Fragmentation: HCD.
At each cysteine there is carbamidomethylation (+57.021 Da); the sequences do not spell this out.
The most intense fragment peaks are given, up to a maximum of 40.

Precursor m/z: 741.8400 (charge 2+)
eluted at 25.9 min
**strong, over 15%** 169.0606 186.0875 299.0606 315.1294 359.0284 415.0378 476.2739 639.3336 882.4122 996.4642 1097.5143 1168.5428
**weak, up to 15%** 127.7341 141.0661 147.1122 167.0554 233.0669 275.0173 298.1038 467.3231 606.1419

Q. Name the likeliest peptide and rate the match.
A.
  GQEATNNEYSEIK - 99%

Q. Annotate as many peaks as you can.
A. y1 at 147.1122, b2-NH3 at 169.0606, b2 at 186.0875, b3-NH3 at 298.1038, b3 at 315.1294, y4 at 476.2739, y5 at 639.3336, y7 at 882.4122, y8 at 996.4642, y9 at 1097.5143, y10 at 1168.5428